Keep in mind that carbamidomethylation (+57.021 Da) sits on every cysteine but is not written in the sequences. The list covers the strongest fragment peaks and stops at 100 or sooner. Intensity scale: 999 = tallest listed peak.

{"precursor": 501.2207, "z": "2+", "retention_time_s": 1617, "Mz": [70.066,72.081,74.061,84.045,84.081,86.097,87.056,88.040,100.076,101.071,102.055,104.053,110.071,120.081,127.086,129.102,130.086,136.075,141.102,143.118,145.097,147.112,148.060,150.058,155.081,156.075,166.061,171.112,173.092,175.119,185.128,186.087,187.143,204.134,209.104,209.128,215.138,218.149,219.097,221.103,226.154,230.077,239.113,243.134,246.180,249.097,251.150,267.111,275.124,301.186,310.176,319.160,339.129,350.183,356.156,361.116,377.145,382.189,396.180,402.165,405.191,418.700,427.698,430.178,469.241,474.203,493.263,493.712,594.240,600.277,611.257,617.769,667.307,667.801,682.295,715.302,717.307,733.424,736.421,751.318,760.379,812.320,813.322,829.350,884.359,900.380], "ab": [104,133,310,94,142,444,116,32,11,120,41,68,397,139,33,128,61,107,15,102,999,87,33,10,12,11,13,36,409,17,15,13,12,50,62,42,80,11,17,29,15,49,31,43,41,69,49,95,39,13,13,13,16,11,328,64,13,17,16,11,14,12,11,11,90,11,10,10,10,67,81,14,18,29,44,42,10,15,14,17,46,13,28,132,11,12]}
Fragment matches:
148.06	y1+ +E
219.10	y2+ +A
356.16	y3+ +H
469.24	y4+ +I
600.28	y5+ +M
715.30	y6+ +D
829.35	y7+ +N
900.38	y8+ +A
173.09	b2+ +TA
402.17	b4+ +ND
427.70	b8++
812.32	y7-NH3+
155.08	b2-H2O+
74.06	a1+
145.10	a2+
186.09	int. AN
209.10	int. HA
230.08	int. ND
251.15	int. IH
361.12	int. NDM
382.19	int. MIH
474.20	int. NDMI
84.05	imm E-H2O
86.10	imm L/I
87.06	imm N
88.04	imm D
102.06	imm E
104.05	imm M
110.07	imm H
Likeliest peptide: TANDMIHAE (confidence 99%)
PTMs: none | Theoretical neutral mass: 1000.4284 Da | Precursor error: -1.5 ppm | Matched intensity: 63% | Protein: Moesin (MSN, P26038) | Precursor neutral mass: 1000.427 Da | Order not fixed by the main ion series: none

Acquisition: organism=Homo sapiens. Spectra were acquired by HCD fragmentation.